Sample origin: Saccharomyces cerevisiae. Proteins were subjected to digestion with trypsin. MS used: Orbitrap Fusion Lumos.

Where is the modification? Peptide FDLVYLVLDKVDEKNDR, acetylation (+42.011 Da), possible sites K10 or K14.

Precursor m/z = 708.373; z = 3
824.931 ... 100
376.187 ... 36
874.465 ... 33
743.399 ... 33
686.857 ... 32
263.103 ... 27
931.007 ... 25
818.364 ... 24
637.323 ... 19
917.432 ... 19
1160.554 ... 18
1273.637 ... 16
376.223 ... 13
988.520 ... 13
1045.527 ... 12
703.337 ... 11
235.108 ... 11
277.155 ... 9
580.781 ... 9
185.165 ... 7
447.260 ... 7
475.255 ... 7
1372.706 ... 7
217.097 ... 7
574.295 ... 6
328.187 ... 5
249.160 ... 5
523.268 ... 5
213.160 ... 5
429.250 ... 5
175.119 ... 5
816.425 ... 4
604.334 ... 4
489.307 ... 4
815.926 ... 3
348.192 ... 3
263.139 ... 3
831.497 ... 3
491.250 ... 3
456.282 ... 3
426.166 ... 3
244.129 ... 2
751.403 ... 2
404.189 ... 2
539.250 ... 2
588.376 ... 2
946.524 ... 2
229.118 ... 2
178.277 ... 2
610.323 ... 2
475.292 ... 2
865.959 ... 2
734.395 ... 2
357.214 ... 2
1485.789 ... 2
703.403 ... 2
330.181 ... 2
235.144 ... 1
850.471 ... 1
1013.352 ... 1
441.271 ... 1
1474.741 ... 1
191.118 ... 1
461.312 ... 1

A fit to y5 at 703.337, y6 at 818.364 and y7 at 917.432 is obtained with K14 and not with K10. Modification site K14, peptide FDLVYLVLDKVDEK(+42.01)NDR.

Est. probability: 90%
Annotation:
175.119  y1
185.165  internal LV-CO
213.160  internal LV
229.118  internal DL
235.108  a2
235.144  internal VY-CO
244.129  internal DK
249.160  internal YL-CO
263.103  b2
263.139  internal VY
277.155  internal YL
328.187  internal DLV
348.192  a3
357.214  internal LDK
376.187  b3
376.223  internal LVY
404.189  y3
441.271  internal LVLD
447.260  a4
456.282  internal VLDK
475.255  b4
475.292  internal VYLV
489.307  internal LVYL
491.250  internal DLVY
523.268  y8++
574.295  y4
580.781  y9++
637.323  y10++
686.857  y11++
703.337  y5
734.395  y12-H2O++
743.399  y12++
751.403  b6
815.926  y13-H2O++
816.425  y13-NH3++
818.364  y6
824.931  y13++
850.471  b7
865.959  y14-NH3++
874.465  y14++
917.432  y7
931.007  y15++
988.520  y16++
1045.527  y8
1160.554  y9
1273.637  y10
1372.706  y11
1485.789  y12